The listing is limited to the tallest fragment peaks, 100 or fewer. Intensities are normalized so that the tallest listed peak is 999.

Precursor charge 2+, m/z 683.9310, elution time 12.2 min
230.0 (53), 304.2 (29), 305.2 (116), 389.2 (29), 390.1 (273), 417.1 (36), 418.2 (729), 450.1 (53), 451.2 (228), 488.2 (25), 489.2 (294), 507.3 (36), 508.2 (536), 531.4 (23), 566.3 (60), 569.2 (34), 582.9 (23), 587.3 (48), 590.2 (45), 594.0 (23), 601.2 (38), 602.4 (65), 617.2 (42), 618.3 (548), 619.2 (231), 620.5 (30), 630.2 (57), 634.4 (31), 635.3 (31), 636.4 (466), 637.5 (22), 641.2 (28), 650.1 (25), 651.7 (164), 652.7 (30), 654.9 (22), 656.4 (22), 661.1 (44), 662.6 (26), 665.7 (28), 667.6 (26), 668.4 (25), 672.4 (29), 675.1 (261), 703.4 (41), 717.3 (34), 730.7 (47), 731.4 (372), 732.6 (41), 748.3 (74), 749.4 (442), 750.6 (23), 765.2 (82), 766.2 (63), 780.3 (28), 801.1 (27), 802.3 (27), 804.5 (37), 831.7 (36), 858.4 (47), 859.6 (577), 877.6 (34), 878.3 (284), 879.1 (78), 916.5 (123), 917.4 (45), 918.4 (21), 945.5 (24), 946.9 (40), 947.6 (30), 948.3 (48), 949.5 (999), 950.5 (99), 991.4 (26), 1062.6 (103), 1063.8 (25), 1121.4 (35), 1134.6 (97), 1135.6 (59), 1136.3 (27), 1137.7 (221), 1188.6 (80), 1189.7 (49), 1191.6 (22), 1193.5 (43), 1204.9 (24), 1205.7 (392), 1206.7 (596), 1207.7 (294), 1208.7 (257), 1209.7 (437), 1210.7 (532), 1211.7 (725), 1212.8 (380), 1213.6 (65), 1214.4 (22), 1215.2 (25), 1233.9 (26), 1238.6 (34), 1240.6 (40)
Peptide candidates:
- [+304.2054]-IAEIQGK[+304.2054] [0.99]
PTMs: an iTRAQ 8-plex tag on the N-terminus and an iTRAQ 8-plex tag on K7
Elemental formula: C47[13C]14H107N15[15N]2O17
Precursor mass error: +2.4 ppm
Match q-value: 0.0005
Protein: Flavoprotein-like protein YCP4 (YCP4, P25349)
Protein's organism: Saccharomyces cerevisiae
Assignments:
mz,ion
390.1,a1
418.2,b1
451.2,y1
489.2,b2
508.2,y2
618.3,b3
619.2,b3 13C
636.4,y3
637.5,y3 13C
675.1,precursor-H2O++
703.4,a4
731.4,b4
749.4,y4
878.3,y5
879.1,y5 13C
916.5,b6
917.4,b6 13C
949.5,y6
950.5,y6 13C

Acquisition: Sample from Saccharomyces cerevisiae. Proteins were proteolysed with trypsin. Fragmentation technique: CID. Fragment tolerance: 0.5 m/z.